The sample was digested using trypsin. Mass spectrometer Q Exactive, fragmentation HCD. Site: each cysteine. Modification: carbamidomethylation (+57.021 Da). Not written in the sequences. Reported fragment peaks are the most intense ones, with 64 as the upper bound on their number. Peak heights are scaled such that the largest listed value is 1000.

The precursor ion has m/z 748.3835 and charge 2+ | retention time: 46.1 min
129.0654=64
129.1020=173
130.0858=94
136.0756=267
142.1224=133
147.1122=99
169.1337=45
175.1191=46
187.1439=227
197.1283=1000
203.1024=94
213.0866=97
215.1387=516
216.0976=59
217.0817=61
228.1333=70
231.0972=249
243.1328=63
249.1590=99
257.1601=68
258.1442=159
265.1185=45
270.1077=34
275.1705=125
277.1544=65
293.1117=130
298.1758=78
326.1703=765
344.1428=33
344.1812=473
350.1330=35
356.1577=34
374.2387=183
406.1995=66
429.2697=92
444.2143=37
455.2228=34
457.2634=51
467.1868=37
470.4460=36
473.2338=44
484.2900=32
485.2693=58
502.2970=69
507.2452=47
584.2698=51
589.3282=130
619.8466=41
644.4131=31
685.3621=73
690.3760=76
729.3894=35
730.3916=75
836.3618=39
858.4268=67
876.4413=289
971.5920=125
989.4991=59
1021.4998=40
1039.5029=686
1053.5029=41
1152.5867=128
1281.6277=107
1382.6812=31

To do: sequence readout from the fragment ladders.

Since the precursor at m/z 748.3835 has charge 2+, its neutral mass is 1494.752 Da.

Here is the y series, read from the C-terminus and starting from water plus a proton (19.018):
y1 147.1122: +128.0944 = K
y2 275.1705: +128.0583 = Q
y3 374.2387: +99.0682 = V
y4 502.2970: +128.0583 = Q
y5 589.3282: +87.0312 = S
y6 690.3760: +101.0478 = T
y? 876.4413: +186.0653 = maybe W, or A + D, or E + G; order not shown
y? 1039.5029: +163.0616 = Y
y? 1152.5867: +113.0838 = L/I
y? 1281.6277: +129.0410 = E
y? 1382.6812: +101.0535 = T
The last y ion falls 113.08 short of MH+, which corresponds to L/I

b ions, from the N-terminus, starting at a proton (1.007):
b2 215.1387: +214.1314 = maybe L/I + T; order not shown
b3 344.1812: +129.0425 = E
b4 457.2634: +113.0822 = L/I

Combined: LTELY[186.0653 Da]TSQVQK. These steps give only the mass of each gap. L = Leu or Ile.

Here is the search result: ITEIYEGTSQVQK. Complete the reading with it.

186.0653: EG, 186.064 by calculation
Total: 1494.757 Da calculated, 1494.752 Da from the precursor.

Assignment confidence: very high, 99%
Identified fragments: 129.1020: y1-H2O, 130.0858: y1-NH3, 136.0756: immonium Y, 147.1122: y1, 187.1439: a2, 197.1283: b2-H2O, 203.1024: int. TE-CO, 213.0866: int. TE-H2O, 215.1387: b2, 216.0976: int. SQ, 228.1333: int. QV, 231.0972: int. TE, 243.1328: int. EI, 249.1590: int. IY-CO, 257.1601: y2-H2O, 258.1442: y2-NH3, 265.1185: int. YE-CO, 275.1705: y2, 277.1544: int. IY, 293.1117: int. YE, 326.1703: b3-H2O, 344.1812: b3, 350.1330: int. YEG, 374.2387: y3, 406.1995: int. EIY, 429.2697: a4, 457.2634: b4, 484.2900: y4-H2O, 485.2693: y4-NH3, 502.2970: y4, 507.2452: int. TEIY, 589.3282: y5, 690.3760: y6, 729.3894: y7-H2O, 858.4268: y8-H2O, 876.4413: y8, 1021.4998: y9-H2O, 1039.5029: y9, 1152.5867: y10, 1281.6277: y11, 1382.6812: y12